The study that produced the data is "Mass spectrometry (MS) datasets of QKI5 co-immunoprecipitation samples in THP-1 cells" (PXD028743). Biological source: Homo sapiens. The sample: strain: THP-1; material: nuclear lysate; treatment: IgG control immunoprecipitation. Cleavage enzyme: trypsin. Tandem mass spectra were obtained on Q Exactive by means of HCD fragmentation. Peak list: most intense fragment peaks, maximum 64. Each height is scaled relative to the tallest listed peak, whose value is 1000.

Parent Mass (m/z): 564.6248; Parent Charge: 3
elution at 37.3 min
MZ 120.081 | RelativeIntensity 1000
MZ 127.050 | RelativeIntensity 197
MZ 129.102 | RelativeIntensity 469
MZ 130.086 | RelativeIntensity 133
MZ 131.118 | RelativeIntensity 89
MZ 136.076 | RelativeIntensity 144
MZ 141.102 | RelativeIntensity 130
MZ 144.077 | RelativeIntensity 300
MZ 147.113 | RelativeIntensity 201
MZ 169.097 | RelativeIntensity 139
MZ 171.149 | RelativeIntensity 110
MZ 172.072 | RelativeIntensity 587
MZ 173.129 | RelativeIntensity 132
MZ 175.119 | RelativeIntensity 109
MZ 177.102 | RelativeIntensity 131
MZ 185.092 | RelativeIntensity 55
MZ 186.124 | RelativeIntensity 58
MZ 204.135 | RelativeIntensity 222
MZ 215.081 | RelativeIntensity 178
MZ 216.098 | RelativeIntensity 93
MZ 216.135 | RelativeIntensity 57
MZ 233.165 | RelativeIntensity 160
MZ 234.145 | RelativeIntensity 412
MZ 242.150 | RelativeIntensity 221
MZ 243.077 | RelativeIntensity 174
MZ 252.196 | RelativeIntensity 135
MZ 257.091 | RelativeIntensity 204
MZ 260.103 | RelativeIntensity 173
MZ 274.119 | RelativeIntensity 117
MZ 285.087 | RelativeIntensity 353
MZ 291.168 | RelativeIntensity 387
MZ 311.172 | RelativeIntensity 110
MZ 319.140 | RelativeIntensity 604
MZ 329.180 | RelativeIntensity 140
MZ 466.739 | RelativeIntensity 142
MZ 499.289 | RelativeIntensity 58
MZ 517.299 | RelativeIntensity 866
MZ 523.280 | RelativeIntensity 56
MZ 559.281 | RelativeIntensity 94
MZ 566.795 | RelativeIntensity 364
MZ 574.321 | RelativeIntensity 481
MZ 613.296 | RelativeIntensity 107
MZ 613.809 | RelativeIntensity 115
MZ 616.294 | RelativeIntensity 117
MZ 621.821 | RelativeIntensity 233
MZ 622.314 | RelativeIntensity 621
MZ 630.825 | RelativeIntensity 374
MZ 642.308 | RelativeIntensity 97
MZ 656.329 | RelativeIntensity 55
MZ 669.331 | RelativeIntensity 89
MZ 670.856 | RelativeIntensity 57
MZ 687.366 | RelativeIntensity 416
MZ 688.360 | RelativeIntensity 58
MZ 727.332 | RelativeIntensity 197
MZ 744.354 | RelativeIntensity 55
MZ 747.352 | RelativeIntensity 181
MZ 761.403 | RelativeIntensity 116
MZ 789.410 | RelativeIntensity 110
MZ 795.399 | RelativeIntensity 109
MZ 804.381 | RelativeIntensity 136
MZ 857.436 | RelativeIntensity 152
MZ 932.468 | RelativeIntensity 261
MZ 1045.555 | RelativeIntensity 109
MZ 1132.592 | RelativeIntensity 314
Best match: NGFIQSLK[Carbamidomethyl]DDPSVSK
Posterior probability: 0.45
Alternatives: NGFIQSLKD[Carbamidomethyl]DPSVSK (prob. 0.15); NGFIQSLKDD[Carbamidomethyl]PSVSK (prob. 0.15)
The site of the modification is ambiguous.
Precursor neutral mass: 1690.853 Da
Fragment annotation, assuming the first: [(120.081, "Imm-F"), (129.102, "y1-H2O"), (130.086, "y1-NH3"), (144.077, "a2"), (147.113, "y1"), (172.072, "b2"), (185.092, "internal-PS"), (216.098, "internal-QS"), (216.135, "y2-H2O"), (234.145, "y2"), (242.150, "internal-IQ"), (311.172, "internal-IQS-H2O"), (319.140, "b3"), (329.180, "internal-IQS"), (466.739, "y8²⁺"), (499.289, "y5-H2O"), (517.299, "y5"), (523.280, "y9²⁺"), (566.795, "y10²⁺"), (621.821, "y11-H2O²⁺"), (622.314, "y11-NH3²⁺"), (630.825, "y11²⁺"), (687.366, "y12²⁺"), (747.352, "y7"), (789.410, "y14²⁺"), (932.468, "y8"), (1045.555, "y9"), (1132.592, "y10")]